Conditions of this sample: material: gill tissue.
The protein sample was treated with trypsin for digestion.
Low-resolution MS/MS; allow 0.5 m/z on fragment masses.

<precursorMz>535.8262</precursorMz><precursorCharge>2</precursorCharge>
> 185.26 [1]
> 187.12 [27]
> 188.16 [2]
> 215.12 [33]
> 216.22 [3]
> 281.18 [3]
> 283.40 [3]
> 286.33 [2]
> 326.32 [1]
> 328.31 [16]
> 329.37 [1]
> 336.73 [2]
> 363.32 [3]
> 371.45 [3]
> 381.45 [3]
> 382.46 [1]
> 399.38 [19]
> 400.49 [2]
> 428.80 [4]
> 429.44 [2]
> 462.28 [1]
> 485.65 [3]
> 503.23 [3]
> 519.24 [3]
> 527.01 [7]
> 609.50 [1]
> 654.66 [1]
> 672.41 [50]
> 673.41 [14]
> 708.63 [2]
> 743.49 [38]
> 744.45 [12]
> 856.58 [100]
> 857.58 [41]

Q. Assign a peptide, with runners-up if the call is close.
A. TLLAPIVSEK - very strong

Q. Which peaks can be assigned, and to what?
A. 363.32 [y3 +SEK] | 462.28 [y4 +V] | 672.41 [y6 +PI] | 336.73 [y6++] | 743.49 [y7 +A] | 856.58 [y8 +L] | 428.80 [y8++] | 215.12 [b2 +TL] | 328.31 [b3 +L] | 399.38 [b4 +A] | 609.50 [b6 +PI] | 708.63 [b7 +V] | 381.45 [b4-H2O] | 187.12 [a2] | 371.45 [a4] | 527.01 [parent-H2O++] | 400.49 [b4 M+1] | 673.41 [y6 M+1] | 744.45 [y7 M+1] | 857.58 [y8 M+1]

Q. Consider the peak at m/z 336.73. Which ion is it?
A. At m/z 336.73: y6++, corresponding to the last 6 residues (PIVSEK), charge 2+.

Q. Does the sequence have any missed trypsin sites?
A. The peptide contains none.

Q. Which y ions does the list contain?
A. y3, y4, y6, y7 and y8.

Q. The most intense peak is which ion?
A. m/z 856.58 is labelled y8, which refers to the last 8 residues (LAPIVSEK), charge 1+.